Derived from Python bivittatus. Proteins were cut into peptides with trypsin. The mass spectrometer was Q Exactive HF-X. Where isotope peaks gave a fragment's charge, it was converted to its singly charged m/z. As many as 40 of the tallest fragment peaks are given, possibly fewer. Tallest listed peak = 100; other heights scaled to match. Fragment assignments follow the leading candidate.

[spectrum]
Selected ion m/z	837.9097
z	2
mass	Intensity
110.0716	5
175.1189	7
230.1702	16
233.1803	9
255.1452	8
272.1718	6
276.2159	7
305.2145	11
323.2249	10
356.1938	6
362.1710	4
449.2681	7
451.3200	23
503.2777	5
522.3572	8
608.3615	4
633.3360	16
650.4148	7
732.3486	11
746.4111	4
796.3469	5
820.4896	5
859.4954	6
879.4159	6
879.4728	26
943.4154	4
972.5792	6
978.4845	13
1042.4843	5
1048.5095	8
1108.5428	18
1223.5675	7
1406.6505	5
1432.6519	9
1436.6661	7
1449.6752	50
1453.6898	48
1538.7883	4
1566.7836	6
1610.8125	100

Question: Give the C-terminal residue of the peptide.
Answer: R, arginine.

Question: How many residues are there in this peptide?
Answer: The peptide has 11 residues.

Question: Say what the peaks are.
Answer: y1 +R at 175.1189 | y2 +P at 272.1718 | y5 +PYT at 633.3360 | y7 +FV at 879.4728 | y9 +ND at 1108.5428 | y10 +D at 1223.5675 | b4 at 796.3469 | b5 +F at 943.4154 | b6 +V at 1042.4843 | y2-17 at 255.1452 | y3-17 at 356.1938 | b2-64 at 503.2777 | b4-64 at 732.3486 | b5-64 at 879.4159 | b6-64 at 978.4845 | DFV internal at 362.1710 | cleaved tag at 305.2145

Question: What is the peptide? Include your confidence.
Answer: (tmtpro)-M(ox)DNDFVPYTPR
Assignment confidence: very high

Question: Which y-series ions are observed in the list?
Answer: y1, y2, y5, y7, y9 and y10.

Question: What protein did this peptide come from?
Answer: Paladin (PALD1, A0A9F5J847), residues 172 to 182.

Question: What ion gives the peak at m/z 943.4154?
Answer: The peak at m/z 943.4154 is b5: the first 5 residues (MDNDF), charge 1+.